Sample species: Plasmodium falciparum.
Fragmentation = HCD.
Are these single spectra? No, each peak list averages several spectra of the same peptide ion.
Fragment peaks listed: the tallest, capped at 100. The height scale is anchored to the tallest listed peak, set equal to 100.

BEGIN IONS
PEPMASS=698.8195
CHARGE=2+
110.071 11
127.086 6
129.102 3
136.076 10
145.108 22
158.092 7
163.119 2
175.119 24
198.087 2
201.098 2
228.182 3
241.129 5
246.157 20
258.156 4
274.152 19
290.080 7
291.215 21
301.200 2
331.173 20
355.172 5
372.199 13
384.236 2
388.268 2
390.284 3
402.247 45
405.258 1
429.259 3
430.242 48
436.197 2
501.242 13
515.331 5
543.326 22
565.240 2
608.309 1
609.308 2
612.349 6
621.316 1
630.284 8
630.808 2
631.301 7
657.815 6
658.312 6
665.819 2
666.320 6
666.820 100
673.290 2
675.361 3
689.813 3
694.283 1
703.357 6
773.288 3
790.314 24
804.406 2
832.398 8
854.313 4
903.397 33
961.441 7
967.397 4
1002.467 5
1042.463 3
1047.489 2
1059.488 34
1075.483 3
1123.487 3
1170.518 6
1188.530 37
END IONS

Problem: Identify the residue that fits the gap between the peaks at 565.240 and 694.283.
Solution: The gap is 129.043, which matches glutamate (E), residue mass 129.043.

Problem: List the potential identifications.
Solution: [+144.1021]-EGVLC[+57.0215]EENM[+15.9949]R
Match probability: 99%
Other candidates: none in contention

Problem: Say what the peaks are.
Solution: 175.119 y1, 436.197 y3, 565.240 y4, 694.283 y5, 854.313 y6, 967.397 y7, 1123.487 y9, 274.152 b1, 331.173 b2, 430.242 b3, 543.326 b4, 703.357 b5, 832.398 b6, 961.441 b7, 1075.483 b8, 158.092 y1-NH3, 258.156 y2-CH4SO, 372.199 y3-CH4SO, 501.242 y4-CH4SO, 630.284 y5-CH4SO, 790.314 y6-CH4SO, 903.397 y7-CH4SO, 1002.467 y8-CH4SO, 1059.488 y9-CH4SO, 246.157 a1, 402.247 a3, 515.331 a4, 675.361 a5, 804.406 a6, 1047.489 a8, 666.820 p-CH4SO++, 689.813 p-H2O++, 145.108 intact tag